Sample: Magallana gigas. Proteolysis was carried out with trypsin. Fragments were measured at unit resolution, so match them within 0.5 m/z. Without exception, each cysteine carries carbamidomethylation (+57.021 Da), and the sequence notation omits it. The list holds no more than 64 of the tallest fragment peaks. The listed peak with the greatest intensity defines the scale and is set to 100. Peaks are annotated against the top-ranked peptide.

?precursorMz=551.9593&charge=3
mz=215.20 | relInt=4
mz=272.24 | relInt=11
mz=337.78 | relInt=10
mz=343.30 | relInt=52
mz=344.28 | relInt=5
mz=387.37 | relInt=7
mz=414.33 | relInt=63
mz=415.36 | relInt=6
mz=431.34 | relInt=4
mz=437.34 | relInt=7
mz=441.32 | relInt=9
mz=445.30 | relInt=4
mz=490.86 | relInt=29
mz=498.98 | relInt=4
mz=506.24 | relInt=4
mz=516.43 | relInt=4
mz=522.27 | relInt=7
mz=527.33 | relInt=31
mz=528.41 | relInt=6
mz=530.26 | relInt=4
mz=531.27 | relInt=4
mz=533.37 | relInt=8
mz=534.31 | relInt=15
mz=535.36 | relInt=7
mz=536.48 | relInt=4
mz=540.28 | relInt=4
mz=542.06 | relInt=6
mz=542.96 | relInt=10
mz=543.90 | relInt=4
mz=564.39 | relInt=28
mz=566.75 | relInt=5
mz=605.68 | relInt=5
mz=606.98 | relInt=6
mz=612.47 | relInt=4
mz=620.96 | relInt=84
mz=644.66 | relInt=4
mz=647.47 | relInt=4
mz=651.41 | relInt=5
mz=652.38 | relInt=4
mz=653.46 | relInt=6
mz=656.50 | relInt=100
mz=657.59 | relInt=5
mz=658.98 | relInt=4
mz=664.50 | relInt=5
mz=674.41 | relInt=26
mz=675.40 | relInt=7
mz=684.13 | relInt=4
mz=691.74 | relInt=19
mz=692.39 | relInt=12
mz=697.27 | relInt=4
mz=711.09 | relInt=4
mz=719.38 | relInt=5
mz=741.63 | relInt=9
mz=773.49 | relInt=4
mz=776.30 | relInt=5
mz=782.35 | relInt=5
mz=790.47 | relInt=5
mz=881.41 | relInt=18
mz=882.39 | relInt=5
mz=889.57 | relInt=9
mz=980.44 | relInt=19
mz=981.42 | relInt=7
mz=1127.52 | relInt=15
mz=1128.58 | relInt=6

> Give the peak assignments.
{"y2 +PR": 272.24, "y3 +A": 343.30, "y4 +A": 414.33, "y5 +I": 527.33, "y6 +F": 674.41, "y6^2+": 337.78, "y7 +V": 773.49, "y7^2+": 387.37, "y10^2+ +PYV": 566.75, "y12^2+ +YA": 684.13, "y13^2+ +D": 741.63, "b5": 522.27, "b7 +PY": 782.35, "b8 +V": 881.41, "b8^2+": 441.32, "b9 +V": 980.44, "b9^2+": 490.86, "b10 +F": 1127.52, "b10^2+": 564.39, "b11^2+ +I": 620.96, "b12^2+ +A": 656.50, "b13^2+ +A": 691.74, "y4 M+1": 415.36, "y5 M+1": 528.41, "y6 M+1": 675.40, "b8 M+1": 882.39, "b9 M+1": 981.42, "b10 M+1": 1128.58}

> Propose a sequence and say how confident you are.
TADYAPYVVFIAAPR
P(correct): 0.99

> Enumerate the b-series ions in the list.
b5, b7, b8, b9, b10, b11, b12 and b13.

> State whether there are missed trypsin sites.
No missed cleavages.

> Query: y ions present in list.
y2, y3, y4, y5, y6, y7, y10, y12 and y13.